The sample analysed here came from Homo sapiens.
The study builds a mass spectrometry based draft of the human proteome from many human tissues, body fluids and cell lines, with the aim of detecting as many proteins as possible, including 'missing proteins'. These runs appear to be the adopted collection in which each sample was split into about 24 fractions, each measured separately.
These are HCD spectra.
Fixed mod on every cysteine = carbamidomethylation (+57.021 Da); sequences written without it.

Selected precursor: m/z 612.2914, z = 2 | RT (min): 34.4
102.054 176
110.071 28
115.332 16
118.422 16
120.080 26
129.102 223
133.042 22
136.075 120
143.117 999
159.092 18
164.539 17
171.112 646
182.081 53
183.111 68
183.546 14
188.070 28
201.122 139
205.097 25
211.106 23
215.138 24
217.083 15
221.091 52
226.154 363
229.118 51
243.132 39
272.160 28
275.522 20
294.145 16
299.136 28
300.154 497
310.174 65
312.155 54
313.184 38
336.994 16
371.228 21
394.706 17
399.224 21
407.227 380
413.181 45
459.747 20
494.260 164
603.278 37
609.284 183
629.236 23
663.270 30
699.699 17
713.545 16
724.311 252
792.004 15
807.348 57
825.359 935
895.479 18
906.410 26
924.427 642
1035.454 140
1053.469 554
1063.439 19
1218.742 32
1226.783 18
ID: GLEVTDDSPKY [99%]
Mods: none
Elemental formula: C53H82N12O21
Precursor mass error: -2.9 ppm
Explained intensity: 88%
Protein: Alanine--tRNA ligase, cytoplasmic (AARS1, P49588)
Organism: Homo sapiens
Measured neutral mass: 1222.568 Da
Peaks accounted for:
* 102.054 = Imm-E
* 136.075 = Imm-Y
* 143.117 = a2+
* 171.112 = b2+
* 182.081 = y1+
* 183.111 = int(VT-H2O)
* 201.122 = int(VT)
* 211.106 = int(EV-H2O)
* 215.138 = int(LE-CO)
* 217.083 = int(TD)
* 226.154 = int(PK)
* 229.118 = int(EV)
* 243.132 = int(LE)
* 272.160 = a3+
* 300.154 = b3+
* 310.174 = y2+
* 313.184 = int(SPK)
* 371.228 = a4+
* 399.224 = b4+
* 407.227 = y3+
* 413.181 = y7++
* 494.260 = y4+
* 609.284 = y5+
* 724.311 = y6+
* 807.348 = y7-H2O+
* 825.359 = y7+
* 906.410 = y8-H2O+
* 924.427 = y8+
* 1035.454 = y9-H2O+
* 1053.469 = y9+